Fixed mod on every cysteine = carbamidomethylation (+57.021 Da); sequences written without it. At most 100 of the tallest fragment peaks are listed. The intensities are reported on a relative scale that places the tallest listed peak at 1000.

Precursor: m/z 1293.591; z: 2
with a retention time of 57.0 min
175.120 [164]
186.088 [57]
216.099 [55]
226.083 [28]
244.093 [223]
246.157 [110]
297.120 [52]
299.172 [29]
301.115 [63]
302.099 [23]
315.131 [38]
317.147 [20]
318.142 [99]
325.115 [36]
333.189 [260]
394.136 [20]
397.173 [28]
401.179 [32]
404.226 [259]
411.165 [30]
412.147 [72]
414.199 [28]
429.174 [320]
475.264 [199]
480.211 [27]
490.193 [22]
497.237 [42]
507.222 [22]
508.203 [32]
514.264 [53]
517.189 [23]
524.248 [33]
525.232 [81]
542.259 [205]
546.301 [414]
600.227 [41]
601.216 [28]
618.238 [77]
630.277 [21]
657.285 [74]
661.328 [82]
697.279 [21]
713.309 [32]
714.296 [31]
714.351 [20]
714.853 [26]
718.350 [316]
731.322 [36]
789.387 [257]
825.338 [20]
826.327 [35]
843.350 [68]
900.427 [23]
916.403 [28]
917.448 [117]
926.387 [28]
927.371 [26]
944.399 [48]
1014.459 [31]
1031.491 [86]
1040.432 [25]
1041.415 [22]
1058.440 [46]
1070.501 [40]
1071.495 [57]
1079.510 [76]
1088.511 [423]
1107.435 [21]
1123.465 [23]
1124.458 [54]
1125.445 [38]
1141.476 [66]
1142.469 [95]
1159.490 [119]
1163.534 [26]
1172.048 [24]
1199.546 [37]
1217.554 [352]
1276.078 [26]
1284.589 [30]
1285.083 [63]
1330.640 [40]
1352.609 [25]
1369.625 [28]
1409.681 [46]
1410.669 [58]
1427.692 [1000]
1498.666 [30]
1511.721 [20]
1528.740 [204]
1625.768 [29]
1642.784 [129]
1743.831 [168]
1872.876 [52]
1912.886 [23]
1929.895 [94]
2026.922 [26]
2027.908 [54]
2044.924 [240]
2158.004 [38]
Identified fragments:
175.120,y1 +R
246.157,y2 +A
333.189,y3 +S
404.226,y4 +A
475.264,y5 +A
546.301,y6 +A
661.328,y7 +D
718.350,y8 +G
789.387,y9 +A
917.448,y10 +Q
1031.491,y11 +N
1088.511,y12 +G
1217.554,y13 +E
1330.640,y14 +I
1427.692,y15 +P
714.351,y15++
1528.740,y16 +T
1642.784,y17 +N
1743.831,y18 +T
1872.876,y19 +E
1929.895,y20 +G
2044.924,y21 +N[Deamidated]
2158.004,y22 +L
1079.510,y22++
1172.048,y24++ +GQ
244.093,b2 +NE
301.115,b3 +G
429.174,b4 +Q
542.259,b5 +L
657.285,b6 +N[Deamidated]
843.350,b8 +GE
944.399,b9 +T
1058.440,b10 +N
1159.490,b11 +T
1369.625,b13 +PI
1498.666,b14 +E
900.427,y10-NH3
1014.459,y11-NH3
1070.501,y12-H2O
1199.546,y13-H2O
1409.681,y15-H2O
1410.669,y15-NH3
1511.721,y16-NH3
1625.768,y17-NH3
2026.922,y21-H2O
2027.908,y21-NH3
1163.534,y24-NH3++
226.083,b2-H2O
411.165,b4-H2O
412.147,b4-NH3
524.248,b5-H2O
525.232,b5-NH3
697.279,b7-NH3
825.338,b8-H2O
826.327,b8-NH3
926.387,b9-H2O
927.371,b9-NH3
1040.432,b10-H2O
1041.415,b10-NH3
1141.476,b11-H2O
1142.469,b11-NH3
1352.609,b13-NH3
216.099,a2
401.179,a4
514.264,a5
916.403,a9
1284.589,precursor-H2O++
1285.083,precursor-NH3++
186.088,int GQ
297.120,int EGQ-H2O
299.172,int GQL
302.099,int N[Deamidated]GE
315.131,int EGQ
317.147,int TNT
414.199,int GQLN[Deamidated]
714.853,y15++ isotope
Suggested sequence: NEGQLN[Deamidated]GETNTPIEGNQAGDAAASAR
Chance of being right: 0.99
Modifications: deamidation on N6; Calculated mass: 2585.1590 Da; Matched intensity: 90%; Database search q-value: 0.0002; From protein: Protein SON (SON, P18583); Protein positions: 29-54; Measured neutral mass: 2585.167 Da; Order not fixed by the main ion series: N1-E2

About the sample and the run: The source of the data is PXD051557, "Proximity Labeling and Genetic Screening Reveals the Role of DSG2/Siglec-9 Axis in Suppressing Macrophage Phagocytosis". organism=Homo sapiens. Peptides were generated by digestion with trypsin. Recorded with HCD fragmentation (instrument: Q Exactive).